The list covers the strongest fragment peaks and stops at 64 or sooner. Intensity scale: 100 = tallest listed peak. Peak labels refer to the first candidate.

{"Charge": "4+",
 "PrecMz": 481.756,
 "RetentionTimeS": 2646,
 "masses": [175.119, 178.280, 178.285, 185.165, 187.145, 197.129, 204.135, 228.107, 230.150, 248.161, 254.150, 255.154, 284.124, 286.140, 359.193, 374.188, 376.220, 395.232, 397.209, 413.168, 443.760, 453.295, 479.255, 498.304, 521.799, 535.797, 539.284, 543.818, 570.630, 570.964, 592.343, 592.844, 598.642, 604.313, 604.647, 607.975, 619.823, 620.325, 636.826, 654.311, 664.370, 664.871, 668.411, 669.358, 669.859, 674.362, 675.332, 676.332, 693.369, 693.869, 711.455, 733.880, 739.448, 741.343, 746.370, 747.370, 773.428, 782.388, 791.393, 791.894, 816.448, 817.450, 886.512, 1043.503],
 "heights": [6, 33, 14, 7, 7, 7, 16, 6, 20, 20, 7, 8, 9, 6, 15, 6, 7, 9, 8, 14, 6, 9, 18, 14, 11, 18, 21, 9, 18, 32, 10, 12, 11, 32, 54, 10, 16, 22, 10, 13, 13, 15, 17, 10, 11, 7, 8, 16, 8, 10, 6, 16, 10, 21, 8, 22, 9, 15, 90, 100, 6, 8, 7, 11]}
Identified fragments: a2 187.145; b2-H2O 197.129; y2-H2O 230.150; y2 248.161; y3-NH3 359.193; y3 376.220; b10+++ 395.232; b8++ 479.255; internal DRLI 498.304; b9++ 535.797; y4 539.284; y14+++ 570.630; y14+++ isotope 570.964; b10++ 592.343; b10++ isotope 592.844; y15+++ 604.313; y15+++ isotope 604.647; y10++ 619.823; y10++ isotope 620.325; y5 654.311; y11++ 669.358; y11++ isotope 669.859; b12++ 693.369; b12++ isotope 693.869; y12++ 733.880; y6 741.343; y13-H2O++ 782.388; y13++ 791.393; y13++ isotope 791.894
Candidate: LTKDEVDRLISDYQTK, probability 99%
PTMs: none
Chemical formula: C83H138N22O30
Monoisotopic mass: 1922.9949 Da
Intensity explained: 64%
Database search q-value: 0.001
Stretches of unproven order: D7-R8, T15-K16

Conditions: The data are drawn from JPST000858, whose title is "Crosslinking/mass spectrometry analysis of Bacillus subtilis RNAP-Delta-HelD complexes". Recorded for this sample: organism: Bacillus subtilis; material: purified RNA polymerase complex; genotype: RNAP from helD and rpoE (delta) deletion strain; treatment: delta added; extract: SEC-enriched crosslinked peptides; fraction: SEC fraction 9. Protease for the digest: trypsin. Mass spectrometer: Orbitrap Fusion Lumos.